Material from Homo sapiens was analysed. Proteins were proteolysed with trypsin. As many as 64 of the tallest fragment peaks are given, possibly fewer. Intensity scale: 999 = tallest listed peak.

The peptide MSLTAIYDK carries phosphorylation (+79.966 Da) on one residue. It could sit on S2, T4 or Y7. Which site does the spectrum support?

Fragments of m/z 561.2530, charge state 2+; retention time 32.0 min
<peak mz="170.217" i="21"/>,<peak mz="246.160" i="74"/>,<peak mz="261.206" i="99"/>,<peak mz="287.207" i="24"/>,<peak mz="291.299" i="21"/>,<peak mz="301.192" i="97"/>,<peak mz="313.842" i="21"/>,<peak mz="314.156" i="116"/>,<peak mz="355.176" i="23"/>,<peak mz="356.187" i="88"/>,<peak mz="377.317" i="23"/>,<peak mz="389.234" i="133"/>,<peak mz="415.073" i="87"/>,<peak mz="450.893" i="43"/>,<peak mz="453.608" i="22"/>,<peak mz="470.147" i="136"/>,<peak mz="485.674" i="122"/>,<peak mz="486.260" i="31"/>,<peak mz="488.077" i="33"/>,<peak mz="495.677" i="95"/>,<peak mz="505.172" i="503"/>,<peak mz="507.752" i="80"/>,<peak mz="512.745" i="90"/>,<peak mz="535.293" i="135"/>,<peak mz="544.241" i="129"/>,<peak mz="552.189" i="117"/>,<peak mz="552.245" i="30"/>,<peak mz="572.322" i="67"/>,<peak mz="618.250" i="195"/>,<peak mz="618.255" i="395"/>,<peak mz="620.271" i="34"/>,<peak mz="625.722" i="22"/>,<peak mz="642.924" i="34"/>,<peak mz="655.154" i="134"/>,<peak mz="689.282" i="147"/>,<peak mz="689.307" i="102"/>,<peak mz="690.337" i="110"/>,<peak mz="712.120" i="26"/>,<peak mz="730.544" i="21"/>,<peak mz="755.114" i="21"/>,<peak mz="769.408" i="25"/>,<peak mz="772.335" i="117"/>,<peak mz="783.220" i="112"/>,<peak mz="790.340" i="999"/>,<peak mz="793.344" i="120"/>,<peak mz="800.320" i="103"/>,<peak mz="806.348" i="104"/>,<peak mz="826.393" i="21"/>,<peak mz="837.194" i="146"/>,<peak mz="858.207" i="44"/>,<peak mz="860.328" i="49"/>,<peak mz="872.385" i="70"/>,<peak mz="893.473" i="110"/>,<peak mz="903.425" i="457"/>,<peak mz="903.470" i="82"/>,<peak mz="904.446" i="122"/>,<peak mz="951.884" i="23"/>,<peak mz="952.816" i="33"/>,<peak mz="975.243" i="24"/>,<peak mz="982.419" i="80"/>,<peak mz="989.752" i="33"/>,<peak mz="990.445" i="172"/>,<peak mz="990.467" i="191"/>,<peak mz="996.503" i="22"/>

It sits on Y7: MSLTAIY[Phospho]DK. Agreement with y3 at 505.172 and y4 at 618.255 is found for Y7 but not for T4. When tested against y3 at 505.172, y6 at 790.340 and y7 at 903.425, the placement at Y7 holds and the placement at S2 does not.

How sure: very high, 99%
Identified fragments: 314.156 (b3-18), 505.172 (y3), 552.245 (p-18^2+), 618.255 (y4), 772.335 (y6-18), 790.340 (y6), 903.425 (y7), 990.445 (y8)